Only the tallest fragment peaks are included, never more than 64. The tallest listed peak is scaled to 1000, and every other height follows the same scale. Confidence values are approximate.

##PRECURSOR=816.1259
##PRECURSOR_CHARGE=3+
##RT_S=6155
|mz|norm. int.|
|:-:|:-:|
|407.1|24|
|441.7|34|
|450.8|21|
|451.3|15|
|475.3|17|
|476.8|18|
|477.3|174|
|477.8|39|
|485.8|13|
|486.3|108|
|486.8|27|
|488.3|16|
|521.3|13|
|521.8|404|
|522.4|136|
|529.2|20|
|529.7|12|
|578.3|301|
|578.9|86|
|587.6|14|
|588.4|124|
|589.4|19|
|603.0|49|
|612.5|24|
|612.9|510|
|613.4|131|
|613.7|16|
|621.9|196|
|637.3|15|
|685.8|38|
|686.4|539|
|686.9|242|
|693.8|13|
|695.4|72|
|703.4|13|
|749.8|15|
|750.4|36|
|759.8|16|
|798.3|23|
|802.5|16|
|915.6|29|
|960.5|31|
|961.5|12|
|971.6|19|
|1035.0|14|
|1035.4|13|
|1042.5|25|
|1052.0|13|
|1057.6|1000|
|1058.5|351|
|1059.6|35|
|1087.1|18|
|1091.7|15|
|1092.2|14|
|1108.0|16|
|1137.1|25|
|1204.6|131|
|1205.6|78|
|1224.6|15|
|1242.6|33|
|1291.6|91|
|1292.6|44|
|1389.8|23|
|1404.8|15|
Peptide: [TMTpro]-AVLPQSAALSFPFPVEDVVR
Confidence in the match: 99%
Modified residues: a TMTpro tag on the N-terminus
Molecular formula: C108[13C]7H181N25[15N]2O31
Share of listed intensity explained: 74%
Bonds covered: 9 of 19
Protein's organism: Streptomyces formicae
Measured neutral mass: 2445.356 Da
Order not shown by the fragments: A1-L3, P4-S6, F13-V15, E16-R20
Assignments: 450.8 (b(6)++); 486.3 (b(7)++); 521.8 (b(8)++); 529.2 (y(9)++); 578.3 (b(9)++); 588.4 (b(3)); 589.4 (b(3) iso1); 603.0 (y(10)++); 612.9 (b(10)-H2O++); 621.9 (b(10)++); 686.4 (b(11)-H2O++); 695.4 (b(11)++); 915.6 (b(15)++); 960.5 (y(8)); 961.5 (y(8) iso1); 1042.5 (b(8)); 1057.6 (y(9)); 1058.5 (y(9) iso1); 1204.6 (y(10)); 1205.6 (y(10) iso1); 1242.6 (b(10)); 1291.6 (y(11)); 1292.6 (y(11) iso1); 1389.8 (b(11))

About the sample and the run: The sample originates from Streptomyces formicae. Recorded for this sample: material: whole-cell biomass; medium: SFM agar; time: 5 days growth. Proteins were proteolysed with trypsin. Instrument: Orbitrap Eclipse (fragmentation by CID). The fragment scans are low resolution (about ±0.5 m/z).